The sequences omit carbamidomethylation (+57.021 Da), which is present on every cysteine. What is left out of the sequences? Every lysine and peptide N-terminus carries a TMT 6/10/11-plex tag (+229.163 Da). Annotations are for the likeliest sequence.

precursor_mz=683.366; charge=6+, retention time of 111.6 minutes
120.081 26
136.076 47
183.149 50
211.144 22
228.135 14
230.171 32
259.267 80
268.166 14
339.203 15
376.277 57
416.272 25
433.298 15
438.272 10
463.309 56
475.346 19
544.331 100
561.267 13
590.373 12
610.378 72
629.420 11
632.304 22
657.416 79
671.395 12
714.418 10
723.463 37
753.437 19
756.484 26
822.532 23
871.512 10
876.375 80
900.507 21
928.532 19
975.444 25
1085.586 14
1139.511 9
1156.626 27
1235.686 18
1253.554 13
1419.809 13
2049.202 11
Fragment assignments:
y1 +K	376.277
y2 +S	463.309
y3 +F	610.378
y4 +I	723.463
y5 +V	822.532
b2 +SV	416.272
b3 +Q	544.331
b4 +L	657.416
b5 +V	756.484
b6 +N(deam)	871.512
b7 +G	928.532
a4	629.420
int PI-CO	183.149
int PI	211.144
int VQ	228.135
int GPI	268.166
int PIGA	339.203
int PIGAV	438.272
F immonium	120.081
Y immonium	136.076
tag ion	230.171
Potential peptides:
1. SVQLVN(deam)GIDEDM(ox)NSYTVGPIVANGDPIGAVVIFSK isolated at M+1 - fairly confident
PTMs: deamidation on N6 and oxidation on M12
Matched intensity: 63%
From protein: Stage V sporulation protein T (spoVT, P37554)
Protein positions: 119-153
Neutral mass: 4094.152 Da (M+1 peak)
Order taken from the database: S1-V2, I8-V30

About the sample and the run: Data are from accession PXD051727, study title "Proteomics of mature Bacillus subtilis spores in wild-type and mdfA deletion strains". Material from Bacillus subtilis PY79 was analysed. Sample details: strain: PY79; material: mature spores; extract: high pH reversed-phase peptide fraction; fraction: 4. Proteins were digested with trypsin. MS used: Orbitrap Fusion.